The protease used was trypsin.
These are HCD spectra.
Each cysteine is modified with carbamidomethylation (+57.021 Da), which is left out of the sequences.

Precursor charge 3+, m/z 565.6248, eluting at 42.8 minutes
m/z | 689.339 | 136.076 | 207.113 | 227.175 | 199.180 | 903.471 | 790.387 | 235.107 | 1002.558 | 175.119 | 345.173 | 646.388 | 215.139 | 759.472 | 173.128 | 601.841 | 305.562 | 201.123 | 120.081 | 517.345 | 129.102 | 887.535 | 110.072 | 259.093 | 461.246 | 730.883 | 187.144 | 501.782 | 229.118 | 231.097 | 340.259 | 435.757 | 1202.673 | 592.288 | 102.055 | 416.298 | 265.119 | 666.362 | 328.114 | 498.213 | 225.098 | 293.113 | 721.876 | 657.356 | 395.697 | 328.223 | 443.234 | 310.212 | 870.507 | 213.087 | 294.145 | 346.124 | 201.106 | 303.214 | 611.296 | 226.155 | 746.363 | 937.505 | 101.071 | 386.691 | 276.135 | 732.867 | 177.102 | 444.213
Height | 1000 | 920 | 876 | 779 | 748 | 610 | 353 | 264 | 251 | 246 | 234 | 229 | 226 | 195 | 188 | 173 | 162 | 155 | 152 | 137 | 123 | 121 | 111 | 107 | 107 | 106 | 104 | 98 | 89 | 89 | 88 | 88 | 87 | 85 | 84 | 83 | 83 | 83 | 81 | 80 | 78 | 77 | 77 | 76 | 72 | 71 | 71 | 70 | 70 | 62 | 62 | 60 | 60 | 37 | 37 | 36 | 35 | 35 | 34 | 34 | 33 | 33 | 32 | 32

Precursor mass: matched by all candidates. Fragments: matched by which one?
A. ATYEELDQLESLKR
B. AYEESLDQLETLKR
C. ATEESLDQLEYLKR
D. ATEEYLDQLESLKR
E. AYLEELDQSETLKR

B
b and y ions with a match: 3 for A, 14 for B, 3 for C, 3 for D and 7 for E.

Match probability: 0.99
Marked peaks:
m/z 175.119: y1
m/z 303.214: y2
m/z 416.298: y3
m/z 517.345: y4
m/z 646.388: y5
m/z 759.472: y6
m/z 887.535: y7
m/z 1002.558: y8
m/z 501.782: y8^2
m/z 1202.673: y10
m/z 601.841: y10^2
m/z 666.362: y11^2
m/z 730.883: y12^2
m/z 235.107: b2
m/z 870.507: y7-NH3
m/z 435.757: y7-NH3^2
m/z 657.356: y11-H2O^2
m/z 721.876: y12-H2O^2
m/z 207.113: a2
m/z 328.114: internal EES-H2O
m/z 346.124: internal EES
m/z 101.071: imm(Q)
m/z 102.055: imm(E)
m/z 136.076: imm(Y)